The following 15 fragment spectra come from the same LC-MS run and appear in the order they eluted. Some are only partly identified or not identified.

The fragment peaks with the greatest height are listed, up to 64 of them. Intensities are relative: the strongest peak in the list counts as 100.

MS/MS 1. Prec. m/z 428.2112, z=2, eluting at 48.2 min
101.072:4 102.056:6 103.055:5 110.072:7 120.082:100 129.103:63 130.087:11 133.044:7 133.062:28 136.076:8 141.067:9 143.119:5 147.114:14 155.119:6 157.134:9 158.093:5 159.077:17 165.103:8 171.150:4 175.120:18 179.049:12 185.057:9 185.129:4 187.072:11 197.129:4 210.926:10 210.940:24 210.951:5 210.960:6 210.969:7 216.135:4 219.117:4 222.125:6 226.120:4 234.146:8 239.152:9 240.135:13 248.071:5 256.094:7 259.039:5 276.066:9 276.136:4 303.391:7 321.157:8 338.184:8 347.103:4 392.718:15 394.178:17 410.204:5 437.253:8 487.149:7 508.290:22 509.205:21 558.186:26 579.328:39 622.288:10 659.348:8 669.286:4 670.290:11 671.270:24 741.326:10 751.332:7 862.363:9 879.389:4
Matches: unidentified
Observed mass: 854.408 Da

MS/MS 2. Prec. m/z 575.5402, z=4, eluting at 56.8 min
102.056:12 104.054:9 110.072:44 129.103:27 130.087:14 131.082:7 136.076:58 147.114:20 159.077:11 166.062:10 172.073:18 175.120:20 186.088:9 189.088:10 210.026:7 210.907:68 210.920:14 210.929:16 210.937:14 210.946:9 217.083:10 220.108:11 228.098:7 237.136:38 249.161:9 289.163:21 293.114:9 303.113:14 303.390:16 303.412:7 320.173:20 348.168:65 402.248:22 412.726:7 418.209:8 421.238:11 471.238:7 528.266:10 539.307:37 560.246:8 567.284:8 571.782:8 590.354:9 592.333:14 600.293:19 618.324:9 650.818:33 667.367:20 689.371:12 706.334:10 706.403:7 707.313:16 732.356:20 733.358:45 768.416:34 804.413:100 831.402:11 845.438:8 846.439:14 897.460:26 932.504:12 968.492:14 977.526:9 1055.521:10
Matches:
1. VHKLNNYETGSSAETQHLNR as its M+1 isotope 99%
Calculated monoisotopic mass: 2297.1149 Da
Matched intensity: 38%
Observed mass: 2298.132 Da (M+1 peak)
Order not fixed by the main ion series: V1-H2, K3-N6, Y7-E8
Fragment ions:
102.056  E immonium
110.072  H immonium
136.076  Y immonium
175.120  y1
237.136  b2
289.163  y2
402.248  y3
528.266  y9(2+)
539.307  y4
571.782  y10(2+)
600.293  y11(2+)
650.818  y12(2+)
667.367  y5
689.371  b6-NH3
706.334  y13-H2O(2+)
706.403  b6
768.416  y6
897.460  y7
968.492  y8
1055.521  y9

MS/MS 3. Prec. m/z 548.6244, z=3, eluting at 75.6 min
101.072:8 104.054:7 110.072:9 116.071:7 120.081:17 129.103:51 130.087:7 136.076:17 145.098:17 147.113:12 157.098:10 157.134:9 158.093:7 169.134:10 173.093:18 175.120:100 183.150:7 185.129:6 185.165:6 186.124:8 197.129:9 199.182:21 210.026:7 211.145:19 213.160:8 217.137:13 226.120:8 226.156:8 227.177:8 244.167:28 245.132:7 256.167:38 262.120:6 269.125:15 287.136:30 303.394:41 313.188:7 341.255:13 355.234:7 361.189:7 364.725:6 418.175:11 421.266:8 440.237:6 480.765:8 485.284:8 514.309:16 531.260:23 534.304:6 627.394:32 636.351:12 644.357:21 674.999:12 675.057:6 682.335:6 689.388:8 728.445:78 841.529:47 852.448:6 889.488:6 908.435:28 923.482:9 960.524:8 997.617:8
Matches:
1. KFFNVVPENQHQR as its M+1 isotope 65%
Observed mass: 1642.851 Da (M+1 peak)
Fragment ions:
101.072  Q immonium
110.072  H immonium
120.081  F immonium
158.093  y1-NH3
175.120  y1
440.237  y3
636.351  b5
682.335  y5
908.435  y7

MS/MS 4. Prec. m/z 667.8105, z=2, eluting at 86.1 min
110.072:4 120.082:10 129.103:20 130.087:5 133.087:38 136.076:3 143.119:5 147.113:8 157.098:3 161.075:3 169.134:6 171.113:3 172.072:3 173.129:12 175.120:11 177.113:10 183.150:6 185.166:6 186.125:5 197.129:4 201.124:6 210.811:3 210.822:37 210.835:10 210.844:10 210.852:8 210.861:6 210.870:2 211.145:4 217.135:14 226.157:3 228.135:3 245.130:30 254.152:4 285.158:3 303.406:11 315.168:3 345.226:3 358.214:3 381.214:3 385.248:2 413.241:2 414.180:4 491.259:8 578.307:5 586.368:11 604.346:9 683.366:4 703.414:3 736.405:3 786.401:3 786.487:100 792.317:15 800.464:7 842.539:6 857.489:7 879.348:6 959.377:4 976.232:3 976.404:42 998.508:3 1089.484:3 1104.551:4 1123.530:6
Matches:
1. FPIPSPC[Carbamidomethyl]GC[Carbamidomethyl]NGK as its M+1 isotope 90%
Calculated monoisotopic mass: 1332.5955 Da
Matched intensity: 28%
Observed mass: 1333.606 Da (M+1 peak)
Order not fixed by the main ion series: F1-P2, P6-G11
Fragment ions:
120.082  F immonium
129.103  y1-H2O
130.087  y1-NH3
147.113  y1
186.125  y2-H2O
217.135  a2
245.130  b2
358.214  b3
792.317  y7
879.348  y8
959.377  y9-NH3
976.404  y9
1089.484  y10

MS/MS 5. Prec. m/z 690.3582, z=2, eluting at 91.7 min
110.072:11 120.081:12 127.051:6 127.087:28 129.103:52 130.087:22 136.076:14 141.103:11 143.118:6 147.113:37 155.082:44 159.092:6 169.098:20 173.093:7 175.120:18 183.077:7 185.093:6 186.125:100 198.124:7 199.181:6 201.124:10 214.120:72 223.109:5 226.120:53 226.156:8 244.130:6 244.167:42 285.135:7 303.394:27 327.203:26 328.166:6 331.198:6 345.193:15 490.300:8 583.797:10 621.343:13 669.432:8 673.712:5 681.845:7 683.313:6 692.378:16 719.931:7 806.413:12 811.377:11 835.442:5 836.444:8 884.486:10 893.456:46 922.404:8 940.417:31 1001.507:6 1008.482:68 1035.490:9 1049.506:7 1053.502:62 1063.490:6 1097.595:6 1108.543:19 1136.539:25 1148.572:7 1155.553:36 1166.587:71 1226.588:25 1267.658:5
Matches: none found
Observed mass: 1378.702 Da

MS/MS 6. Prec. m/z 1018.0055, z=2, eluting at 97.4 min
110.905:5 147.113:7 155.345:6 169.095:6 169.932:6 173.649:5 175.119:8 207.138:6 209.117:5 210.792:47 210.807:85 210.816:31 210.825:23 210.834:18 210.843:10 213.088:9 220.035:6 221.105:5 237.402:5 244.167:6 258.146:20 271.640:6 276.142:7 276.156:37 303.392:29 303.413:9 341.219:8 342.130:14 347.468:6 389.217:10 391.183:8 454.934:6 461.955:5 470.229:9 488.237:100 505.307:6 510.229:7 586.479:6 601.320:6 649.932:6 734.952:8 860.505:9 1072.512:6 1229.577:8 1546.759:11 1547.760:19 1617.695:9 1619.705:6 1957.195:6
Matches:
1. LTDNPYKMNGLDAIPDEK as its M+1 isotope 75%
2. LTDNPYKMN[Deamidated]GLDAIPDEK 10%
Observed mass: 2033.996 Da (M+1 peak)
Fragment ions (top candidate):
147.113  y1
258.146  y2-H2O
276.156  y2
342.130  int PDE
389.217  int PYK
391.183  y3
470.229  y4-H2O
488.237  y4
601.320  y5
1546.759  b14
1547.760  b14 isotope

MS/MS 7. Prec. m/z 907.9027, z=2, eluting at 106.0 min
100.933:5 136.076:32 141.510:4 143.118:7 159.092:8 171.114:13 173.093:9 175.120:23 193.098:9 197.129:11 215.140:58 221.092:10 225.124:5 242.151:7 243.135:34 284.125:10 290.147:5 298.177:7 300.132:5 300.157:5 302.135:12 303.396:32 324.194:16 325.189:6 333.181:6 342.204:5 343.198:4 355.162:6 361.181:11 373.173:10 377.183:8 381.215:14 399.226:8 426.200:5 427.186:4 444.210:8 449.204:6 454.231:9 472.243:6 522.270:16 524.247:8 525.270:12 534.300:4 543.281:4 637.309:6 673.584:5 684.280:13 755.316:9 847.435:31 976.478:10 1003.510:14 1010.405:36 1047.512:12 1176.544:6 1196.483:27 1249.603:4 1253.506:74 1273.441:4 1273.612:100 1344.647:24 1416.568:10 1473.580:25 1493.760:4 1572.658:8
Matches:
1. EIVGYGWN[Ammonia-loss]GTAC[Carbamidomethyl]YADR 70%
Observed mass: 1813.791 Da
Fragment ions:
136.076  Y immonium
159.092  W immonium
173.093  int TA
175.120  y1
193.098  int GY-CO
215.140  a2
221.092  int GY
225.124  b2-H2O
243.135  b2
290.147  y2
324.194  b3-H2O
342.204  b3
361.181  y3
377.183  int VGYG
381.215  b4-H2O
399.226  b4
524.247  y4
684.280  y5
755.316  y6
1010.405  y9
1196.483  y10
1253.506  y11
1416.568  y12
1473.580  y13
1572.658  y14

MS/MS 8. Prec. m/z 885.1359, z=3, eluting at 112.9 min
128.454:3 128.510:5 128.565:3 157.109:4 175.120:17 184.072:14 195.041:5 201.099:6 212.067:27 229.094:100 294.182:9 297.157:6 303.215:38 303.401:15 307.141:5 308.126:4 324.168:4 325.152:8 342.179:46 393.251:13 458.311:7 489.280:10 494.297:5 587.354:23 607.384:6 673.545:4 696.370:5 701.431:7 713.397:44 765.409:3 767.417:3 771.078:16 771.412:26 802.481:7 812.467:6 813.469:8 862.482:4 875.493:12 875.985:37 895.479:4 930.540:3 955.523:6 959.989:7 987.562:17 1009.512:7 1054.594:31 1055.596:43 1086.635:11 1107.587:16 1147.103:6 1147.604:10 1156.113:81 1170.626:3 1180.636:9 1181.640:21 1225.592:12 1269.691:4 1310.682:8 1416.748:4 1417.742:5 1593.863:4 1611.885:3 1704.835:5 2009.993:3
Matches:
1. NNLPPVVTLC[Carbamidomethyl]QGGTDVGQTLVADKR as its M+1 isotope 99%
Calculated monoisotopic mass: 2651.3701 Da
Matched intensity: 58%
Protein match: aldehyde dehydrogenase (NAD(+)) (Aldh7A1, Q8SXQ1)
Observed mass: 2652.386 Da (M+1 peak)
Order not fixed by the main ion series: P5-V7, T8-L9, C10-Q11, G12-D15, L20-V21, A22-D23
Fragment ions:
157.109  y1-H2O
175.120  y1
201.099  a2
212.067  b2-NH3
229.094  b2
294.182  int PPV
303.215  y2
324.168  b3-H2O
325.152  b3-NH3
342.179  b3
393.251  int PPVV
489.280  y4
494.297  int PPVVT
607.384  int PPVVTL
701.431  y6
771.078  y22(3+)
771.412  y22(3+) isotope
802.481  y7
930.540  y8
959.989  y18(2+)
987.562  y9
1086.635  y10
1107.587  y21(2+)
1147.103  y22-H2O(2+)
1147.604  y22-NH3(2+)
1156.113  y22(2+)
1416.748  y14
1417.742  y14 isotope
1704.835  y16

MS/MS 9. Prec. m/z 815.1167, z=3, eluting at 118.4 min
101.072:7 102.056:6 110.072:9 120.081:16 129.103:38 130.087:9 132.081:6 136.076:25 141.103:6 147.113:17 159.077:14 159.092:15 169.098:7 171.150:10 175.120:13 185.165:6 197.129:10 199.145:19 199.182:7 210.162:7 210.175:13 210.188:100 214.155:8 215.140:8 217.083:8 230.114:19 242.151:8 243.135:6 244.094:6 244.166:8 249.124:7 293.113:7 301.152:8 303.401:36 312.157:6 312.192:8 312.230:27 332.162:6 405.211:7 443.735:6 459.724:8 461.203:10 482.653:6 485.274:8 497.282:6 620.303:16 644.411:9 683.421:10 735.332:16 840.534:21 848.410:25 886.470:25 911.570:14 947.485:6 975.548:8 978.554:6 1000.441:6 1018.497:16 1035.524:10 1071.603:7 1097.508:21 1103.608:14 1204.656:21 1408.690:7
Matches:
1. SAAAWANKVFQDEIAPVKIQQK as its M+1 isotope 90%
Calculated monoisotopic mass: 2441.3067 Da
Matched intensity: 24%
Protein match: Acetyl-CoA acetyltransferase 1, isoform A (Acat1, Q9W3N9)
Observed mass: 2442.328 Da (M+1 peak)
Order not fixed by the main ion series: S1-A2, A6-I14, P16-V17, K18-Q21
Fragment ions:
101.072  Q immonium
102.056  E immonium
120.081  F immonium
129.103  y1-H2O
130.087  y1-NH3
147.113  y1
159.077  b2
159.092  W immonium
230.114  b3
301.152  b4
644.411  y5
840.534  y7
911.570  y8
978.554  y17(2+)

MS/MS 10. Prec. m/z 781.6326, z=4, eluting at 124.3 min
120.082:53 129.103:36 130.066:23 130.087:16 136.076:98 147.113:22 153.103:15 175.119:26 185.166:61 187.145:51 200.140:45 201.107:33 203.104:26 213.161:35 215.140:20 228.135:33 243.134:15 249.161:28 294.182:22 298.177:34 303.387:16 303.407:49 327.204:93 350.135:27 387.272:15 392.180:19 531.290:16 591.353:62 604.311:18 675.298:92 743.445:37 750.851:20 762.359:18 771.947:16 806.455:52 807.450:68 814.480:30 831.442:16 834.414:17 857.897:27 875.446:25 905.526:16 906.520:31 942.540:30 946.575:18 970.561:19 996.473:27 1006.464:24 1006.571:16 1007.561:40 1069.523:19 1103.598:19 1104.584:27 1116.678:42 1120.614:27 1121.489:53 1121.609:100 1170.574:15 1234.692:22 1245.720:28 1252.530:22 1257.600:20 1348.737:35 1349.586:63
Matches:
1. LAQQYAGVDSVYLDVNESTGHLQELC[Carbamidomethyl]GR as its M+1 isotope 90%
Calculated monoisotopic mass: 3121.4775 Da
Matched intensity: 14%
Observed mass: 3122.501 Da (M+1 peak)
Order not fixed by the main ion series: L1-Y5, A6-V8, D9-L13, D14-V15, N16-E17, G20-H21, Q23-G27
Fragment ions:
136.076  Y immonium
175.119  y1
604.311  b5
750.851  y13(2+)
762.359  y6
831.442  b8
857.897  y15(2+)
875.446  y7
1069.523  y9
1170.574  y10
1257.600  y11

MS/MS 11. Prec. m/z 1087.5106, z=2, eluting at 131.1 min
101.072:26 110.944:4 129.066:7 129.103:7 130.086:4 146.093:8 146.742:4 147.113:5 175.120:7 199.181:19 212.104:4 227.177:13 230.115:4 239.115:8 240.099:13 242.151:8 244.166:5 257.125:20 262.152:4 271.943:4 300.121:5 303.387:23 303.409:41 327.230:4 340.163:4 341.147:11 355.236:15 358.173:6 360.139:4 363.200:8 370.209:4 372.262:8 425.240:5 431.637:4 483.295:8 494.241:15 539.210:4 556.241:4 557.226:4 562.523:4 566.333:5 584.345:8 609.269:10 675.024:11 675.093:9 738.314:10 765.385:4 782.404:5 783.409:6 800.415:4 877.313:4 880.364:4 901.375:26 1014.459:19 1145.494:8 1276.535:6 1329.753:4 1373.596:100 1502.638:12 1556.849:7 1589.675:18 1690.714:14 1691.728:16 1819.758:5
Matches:
1. LLQQTSEPMMLYEDMTSR as its M+1 isotope 99%
Calculated monoisotopic mass: 2171.9901 Da
Matched intensity: 65%
Protein match: von Willebrand factor A domain-containing protein 8 (c12.2, M9PHH0)
Observed mass: 2173.007 Da (M+1 peak)
Order not fixed by the main ion series: none
Fragment ions:
101.072  Q immonium
175.120  y1
199.181  a2
212.104  int QT-H2O
227.177  b2
230.115  int QT
242.151  int LQ
257.125  int QQ
262.152  y2
340.163  int QQT-H2O
355.236  b3
358.173  int QQT
363.200  y3
370.209  int LQQ
483.295  b4
494.241  y4
566.333  b5-H2O
584.345  b5
609.269  y5
738.314  y6
782.404  b7-H2O
783.409  b7-H2O isotope
800.415  b7
901.375  y7
1014.459  y8
1145.494  y9
1276.535  y10
1373.596  y11
1502.638  y12
1589.675  y13
1690.714  y14
1691.728  y14 isotope

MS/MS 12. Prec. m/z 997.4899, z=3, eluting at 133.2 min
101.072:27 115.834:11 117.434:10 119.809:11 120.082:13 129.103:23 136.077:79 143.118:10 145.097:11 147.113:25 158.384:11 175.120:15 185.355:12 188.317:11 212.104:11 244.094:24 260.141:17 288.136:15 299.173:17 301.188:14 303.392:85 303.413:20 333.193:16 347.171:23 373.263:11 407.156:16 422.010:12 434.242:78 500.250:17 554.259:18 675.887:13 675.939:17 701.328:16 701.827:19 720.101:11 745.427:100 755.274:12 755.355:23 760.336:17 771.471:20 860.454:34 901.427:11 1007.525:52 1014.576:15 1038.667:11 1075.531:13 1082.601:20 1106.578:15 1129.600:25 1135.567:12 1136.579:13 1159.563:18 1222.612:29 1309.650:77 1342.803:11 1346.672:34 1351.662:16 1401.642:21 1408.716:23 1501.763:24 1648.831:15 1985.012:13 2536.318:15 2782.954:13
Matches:
1. ATGVGNAAM[Oxidation]GASGINEYVSSQFDPTITWK as its M+2 isotope 80%
2. ATGVGNAAM[Oxidation]GASGIN[Deamidated]EYVSSQFDPTITWK as its M+1 isotope 5%
Observed mass: 2989.448 Da (M+2 peak)
Fragment ions (top candidate):
101.072  Q immonium
120.082  F immonium
129.103  y1-H2O
136.077  Y immonium
145.097  a2
147.113  y1
212.104  b3-H2O
244.094  int NE
260.141  int TW-CO
288.136  int TW
333.193  y2
407.156  int NEY
434.242  y3
500.250  b6
554.259  b7-NH3
745.427  y6
860.454  y7
1007.525  y8
1222.612  y10
1309.650  y11
1408.716  y12

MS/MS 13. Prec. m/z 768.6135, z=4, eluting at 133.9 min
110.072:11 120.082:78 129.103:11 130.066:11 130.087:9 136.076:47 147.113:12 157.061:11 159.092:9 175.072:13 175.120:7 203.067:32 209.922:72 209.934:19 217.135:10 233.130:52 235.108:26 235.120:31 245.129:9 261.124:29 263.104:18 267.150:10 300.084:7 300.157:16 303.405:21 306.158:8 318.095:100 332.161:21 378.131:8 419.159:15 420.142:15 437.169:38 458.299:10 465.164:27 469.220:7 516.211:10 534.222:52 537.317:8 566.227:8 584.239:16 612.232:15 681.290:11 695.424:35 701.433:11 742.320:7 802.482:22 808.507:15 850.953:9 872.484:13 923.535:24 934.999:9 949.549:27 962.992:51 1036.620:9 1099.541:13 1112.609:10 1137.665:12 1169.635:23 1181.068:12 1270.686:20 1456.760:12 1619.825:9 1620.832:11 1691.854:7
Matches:
1. SDDFFPYASDPHAYWTGYFTSRPTLK as its M+2 isotope 99%
Calculated monoisotopic mass: 3068.3981 Da
Matched intensity: 71%
Protein match: Alpha-mannosidase (LManII, Q8IPB7)
Observed mass: 3070.425 Da (M+2 peak)
Order not fixed by the main ion series: S1-D2, A8-D10, P11-A13, S21-R22, P23-L25
Fragment ions:
110.072  H immonium
120.082  F immonium
129.103  y1-H2O
130.087  y1-NH3
136.076  Y immonium
147.113  y1
159.092  W immonium
175.072  a2
203.067  b2
217.135  int FP-CO
233.130  int PY-CO
235.108  int YA
235.120  int PH
245.129  int FP
261.124  int PY
263.104  int DF
300.084  b3-H2O
306.158  int PHA
318.095  b3
332.161  int PYA
378.131  int DDF
437.169  a4
458.299  y4
465.164  b4
469.220  int PHAY
534.222  int PYASD
584.239  a5
612.232  b5
701.433  y6
802.482  y7
949.549  y8
962.992  y16(2+)
1099.541  y19(2+)
1112.609  y9
1169.635  y10
1181.068  y20(2+)
1270.686  y11
1456.760  y12
1619.825  y13
1620.832  y13 isotope

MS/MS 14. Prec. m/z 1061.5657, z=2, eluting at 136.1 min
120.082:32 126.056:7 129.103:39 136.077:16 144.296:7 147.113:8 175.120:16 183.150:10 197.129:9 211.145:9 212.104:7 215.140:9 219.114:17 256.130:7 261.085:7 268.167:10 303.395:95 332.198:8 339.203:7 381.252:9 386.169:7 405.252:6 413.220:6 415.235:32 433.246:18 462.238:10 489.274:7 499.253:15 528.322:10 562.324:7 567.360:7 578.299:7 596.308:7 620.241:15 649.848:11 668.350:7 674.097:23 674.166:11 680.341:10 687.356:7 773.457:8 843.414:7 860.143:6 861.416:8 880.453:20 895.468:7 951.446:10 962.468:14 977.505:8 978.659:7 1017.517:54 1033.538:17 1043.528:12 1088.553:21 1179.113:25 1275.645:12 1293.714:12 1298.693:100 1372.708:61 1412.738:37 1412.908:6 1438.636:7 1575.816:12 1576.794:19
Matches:
1. FALTLYNPLAHTVNEYVR as its M+1 isotope 99%
Calculated monoisotopic mass: 2120.1055 Da
Matched intensity: 45%
Protein match: Alpha-mannosidase (LManII, Q8IPB7)
Observed mass: 2121.117 Da (M+1 peak)
Order not fixed by the main ion series: F1-A2, P8-L9, T12-V13, N14-V17
Fragment ions:
120.082  F immonium
136.077  Y immonium
175.120  y1
183.150  int PL-CO
197.129  int LT-H2O
211.145  int PL
212.104  int NP
215.140  int LT
219.114  b2
332.198  b3
405.252  a4
415.235  b4-H2O
433.246  b4
528.322  b5-H2O
649.848  y11(2+)
680.341  y5
880.453  y7
895.468  y15(2+)
1017.517  y8
1088.553  y9
1298.693  y11
1412.738  y12
1575.816  y13

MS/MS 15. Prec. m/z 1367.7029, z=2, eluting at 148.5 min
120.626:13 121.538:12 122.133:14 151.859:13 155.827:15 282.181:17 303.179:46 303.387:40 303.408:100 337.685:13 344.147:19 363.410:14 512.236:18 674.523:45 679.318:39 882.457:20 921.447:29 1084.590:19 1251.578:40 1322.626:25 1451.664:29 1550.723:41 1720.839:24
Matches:
1. VLSVDEVTGIAVVEAGC[Carbamidomethyl]ILENFDQR as its M+1 isotope 90%
Calculated monoisotopic mass: 2732.3691 Da
Matched intensity: 54%
Observed mass: 2733.391 Da (M+1 peak)
Order not fixed by the main ion series: V1-I10, G16-I18, L19-E20, N21-D23, Q24-R25
Fragment ions:
282.181  b3-H2O
303.179  y2
344.147  int VDE
679.318  y5
882.457  b9-H2O
921.447  y7
1084.590  b11
1251.578  y10
1322.626  y11
1451.664  y12
1550.723  y13
1720.839  y15

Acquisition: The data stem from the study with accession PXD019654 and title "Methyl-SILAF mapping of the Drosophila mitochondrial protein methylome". The sample analysed here came from Drosophila melanogaster. The study maps mitochondrial protein methylation in Drosophila larvae using stable isotope labelling of amino acids in flies (methyl-SILAF) on holidic food. These runs appear to test whether folate species contribute methyl groups to proteins: larvae were fed heavy-labelled serine and total lysates were compared with a background run. Protease used: trypsin. Spectra were acquired by HCD fragmentation.